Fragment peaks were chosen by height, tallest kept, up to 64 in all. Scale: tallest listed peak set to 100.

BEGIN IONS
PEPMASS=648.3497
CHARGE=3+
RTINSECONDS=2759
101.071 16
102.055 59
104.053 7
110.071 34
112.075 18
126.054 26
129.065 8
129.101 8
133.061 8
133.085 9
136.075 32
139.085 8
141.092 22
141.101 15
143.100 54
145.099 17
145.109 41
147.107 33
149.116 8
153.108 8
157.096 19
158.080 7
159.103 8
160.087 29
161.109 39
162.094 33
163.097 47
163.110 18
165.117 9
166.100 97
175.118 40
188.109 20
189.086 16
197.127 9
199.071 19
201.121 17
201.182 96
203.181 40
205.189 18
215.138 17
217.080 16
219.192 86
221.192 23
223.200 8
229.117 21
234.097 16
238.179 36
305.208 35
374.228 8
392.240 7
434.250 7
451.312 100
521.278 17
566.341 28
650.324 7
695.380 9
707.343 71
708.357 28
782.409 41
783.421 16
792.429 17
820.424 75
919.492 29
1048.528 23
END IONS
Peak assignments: 451.312 is y1+ +K(+304.21), 566.341 is y2+ +D, 695.380 is y3+ +E, 782.409 is y4+ +S, 392.240 is b1+ +(+304.21)-S, 521.278 is b2+ +E, 650.324 is b3+ +E, 707.343 is b4+ +G, 820.424 is b5+ +L, 919.492 is b6+ +V, 1048.528 is b7+ +E, 792.429 is a5+, 102.055 is imm. E, 305.208 is cleaved tag
Call: (+304.21)-SEEGLVEISEDK(+304.21)
Confidence: 0.99
Mods: an iTRAQ 8-plex tag on the N-terminus and an iTRAQ 8-plex tag on K12 | Theoretical neutral mass: 1942.0356 Da | Error: -4.3 ppm | Bond coverage: 11 of 11 | Source protein: La protein homolog (La, P40796) | Location: 113-124 | Protein's organism: Drosophila melanogaster | Residues whose order the peaks leave open: none

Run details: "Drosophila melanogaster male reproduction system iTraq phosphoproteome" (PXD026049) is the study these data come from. Species of origin: Drosophila melanogaster. Recorded for this sample: material: male reproductive system (testis, accessory gland, ejaculatory duct, ejaculatory bulb); extract: TiO2 phosphopeptide enrichment; mixed conditions: Wolbachia wMel-infected and uninfected males, 3 replicates each. Peptides were produced with trypsin as the protease. Which instrument and fragmentation? Q Exactive HF and HCD.